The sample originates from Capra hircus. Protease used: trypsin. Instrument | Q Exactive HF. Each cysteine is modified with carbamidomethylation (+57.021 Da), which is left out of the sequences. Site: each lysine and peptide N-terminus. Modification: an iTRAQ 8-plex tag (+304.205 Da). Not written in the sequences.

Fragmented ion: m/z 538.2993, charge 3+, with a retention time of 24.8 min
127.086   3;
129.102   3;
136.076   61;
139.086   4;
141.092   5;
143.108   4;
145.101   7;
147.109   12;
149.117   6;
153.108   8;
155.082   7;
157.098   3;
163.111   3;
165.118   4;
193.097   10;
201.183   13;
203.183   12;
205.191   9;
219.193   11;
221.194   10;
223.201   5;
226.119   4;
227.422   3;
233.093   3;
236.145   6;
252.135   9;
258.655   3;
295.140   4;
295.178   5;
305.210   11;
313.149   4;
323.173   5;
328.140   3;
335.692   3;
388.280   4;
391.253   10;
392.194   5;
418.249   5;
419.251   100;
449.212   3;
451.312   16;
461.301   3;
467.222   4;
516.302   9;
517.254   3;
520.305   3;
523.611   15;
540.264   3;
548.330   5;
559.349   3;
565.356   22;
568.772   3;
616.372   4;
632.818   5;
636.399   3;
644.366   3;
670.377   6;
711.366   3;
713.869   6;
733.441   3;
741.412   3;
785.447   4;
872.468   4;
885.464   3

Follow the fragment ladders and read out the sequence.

The precursor's neutral mass is 1611.876 Da, given m/z 538.2993 and charge 3+.

We read the y series from the C-terminus, starting from water plus a proton (19.018):
y1 451.312: +432.294 = K(+304.21)
y2 565.356: +114.044 = N
y ion 872.468: +307.112 = perhaps C(+57.02) + F (order unknown)
Last y ion to whole peptide (MH+): 740.42 = a gap, left open

Reading the b ions from the N-terminus, with a proton (1.007) as the start:
b1 419.251: +418.244 = N with the terminal +304.21
b2 516.302: +97.051 = P
b4 670.377: +154.075 = perhaps G + P (order unknown)
b5 741.412: +71.035 = A
b7 885.464: +144.052 = perhaps G + S (order unknown)
MH+ - H2O - last b ion: 709.41 = a gap, left open

Given the precursor mass, the b ion at 885.464 and the y ion at 565.356 break bonds that are 163.07 apart: Y

Together the steps give NP<154.075>A<144.052>YNK, with each open stretch written as its mass.

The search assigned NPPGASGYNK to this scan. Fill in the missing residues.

The gap of 154.075 is PG, calculated 154.074.
The gap of 144.052 is SG, calculated 144.053.
Total: 1611.883 Da calculated, 1611.876 Da from the precursor.

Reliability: 0.99
Assignments:
136.076	immonium Y
305.210	cleaved tag
313.149	int(PGAS)
391.253	a1
419.251	b1
451.312	y1
467.222	int(PPGASG)
516.302	b2
548.330	y2-NH3
565.356	y2
670.377	b4
741.412	b5
872.468	y5
885.464	b7